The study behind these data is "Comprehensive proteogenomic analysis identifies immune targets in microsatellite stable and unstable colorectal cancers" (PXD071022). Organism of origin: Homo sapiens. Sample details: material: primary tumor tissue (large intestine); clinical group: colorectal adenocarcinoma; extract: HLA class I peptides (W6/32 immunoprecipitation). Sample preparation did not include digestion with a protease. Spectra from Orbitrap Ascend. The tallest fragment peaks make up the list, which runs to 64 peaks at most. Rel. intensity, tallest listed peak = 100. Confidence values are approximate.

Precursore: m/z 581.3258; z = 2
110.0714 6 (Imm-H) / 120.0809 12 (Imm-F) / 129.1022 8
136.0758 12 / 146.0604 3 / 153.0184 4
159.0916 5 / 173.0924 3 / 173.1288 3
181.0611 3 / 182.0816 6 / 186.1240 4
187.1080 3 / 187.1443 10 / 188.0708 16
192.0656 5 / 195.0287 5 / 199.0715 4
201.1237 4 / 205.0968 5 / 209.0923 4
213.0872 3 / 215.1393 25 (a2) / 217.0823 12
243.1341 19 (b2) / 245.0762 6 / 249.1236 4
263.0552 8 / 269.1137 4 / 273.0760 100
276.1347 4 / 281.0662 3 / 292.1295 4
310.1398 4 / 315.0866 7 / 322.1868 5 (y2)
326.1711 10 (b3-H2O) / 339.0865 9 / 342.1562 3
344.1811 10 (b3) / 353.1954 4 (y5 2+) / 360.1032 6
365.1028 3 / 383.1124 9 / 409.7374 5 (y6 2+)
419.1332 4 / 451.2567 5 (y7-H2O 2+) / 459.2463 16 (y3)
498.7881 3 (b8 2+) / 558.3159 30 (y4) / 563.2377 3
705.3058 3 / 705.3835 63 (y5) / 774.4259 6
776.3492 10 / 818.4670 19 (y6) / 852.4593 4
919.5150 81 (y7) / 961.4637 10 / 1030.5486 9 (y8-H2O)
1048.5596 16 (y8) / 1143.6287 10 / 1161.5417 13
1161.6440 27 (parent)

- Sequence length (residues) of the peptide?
  The peptide has 9 residues.

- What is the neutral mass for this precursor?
  The calculation (m/z − 1.00728) × 2 returns 1160.637 Da.

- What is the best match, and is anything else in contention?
  LETLFVHRF 0.99

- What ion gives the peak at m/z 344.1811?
  The ion b3 accounts for m/z 344.1811: the first 3 residues (LET), charge 1+.

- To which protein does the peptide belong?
  Very-long-chain enoyl-CoA reductase (TECR, Q9NZ01), residues 143 to 151.

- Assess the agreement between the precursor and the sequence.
  That is an error of +2.4 ppm, since the calculated m/z is 581.3244.

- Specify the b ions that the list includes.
  b2, b3 and b8.